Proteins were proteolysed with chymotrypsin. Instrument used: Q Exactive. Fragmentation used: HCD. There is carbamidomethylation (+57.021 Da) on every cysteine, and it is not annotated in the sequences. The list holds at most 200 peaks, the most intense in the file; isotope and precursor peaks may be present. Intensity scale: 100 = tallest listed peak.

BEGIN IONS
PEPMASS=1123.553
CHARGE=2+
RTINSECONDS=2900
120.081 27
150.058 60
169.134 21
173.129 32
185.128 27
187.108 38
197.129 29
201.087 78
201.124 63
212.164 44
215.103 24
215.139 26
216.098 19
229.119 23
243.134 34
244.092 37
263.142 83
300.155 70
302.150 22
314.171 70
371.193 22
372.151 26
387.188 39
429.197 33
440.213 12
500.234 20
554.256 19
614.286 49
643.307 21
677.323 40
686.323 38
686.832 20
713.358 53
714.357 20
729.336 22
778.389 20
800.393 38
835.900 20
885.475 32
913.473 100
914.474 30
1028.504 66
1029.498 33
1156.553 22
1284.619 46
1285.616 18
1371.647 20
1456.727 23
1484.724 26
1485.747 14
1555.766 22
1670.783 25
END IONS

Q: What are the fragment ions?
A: 150.058 = y1, 263.142 = y2, 215.103 = b2, 614.286 = b5, 713.358 = b6, 800.393 = b7, 913.473 = b8, 1028.504 = b9, 1156.553 = b10, 1284.619 = b11, 1371.647 = b12, 686.323 = b12^2, 1484.724 = b13, 1555.766 = b14, 778.389 = b14^2, 1670.783 = b15, 835.900 = b15^2, 677.323 = b12-H2O^2, 187.108 = a2, 885.475 = a8, 1456.727 = a13, 173.129 = SI-CO internal, 185.128 = LA internal, 201.087 = AE internal, 201.124 = SI internal, 215.139 = EL-CO internal, 216.098 = QS internal, 229.119 = VE internal, 243.134 = EL internal, 244.092 = EN internal, 300.155 = LAD internal, 314.171 = IAE internal, 371.193 = ADIA internal, 372.151 = DQQ internal, 387.188 = SLAD internal, 429.197 = DIAE internal, 714.357 = b6 isotope, 914.474 = b8 isotope, 1029.498 = b9 isotope, 1285.616 = b11 isotope

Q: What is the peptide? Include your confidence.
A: DVENRVSIDQQSLADIAELM - 99%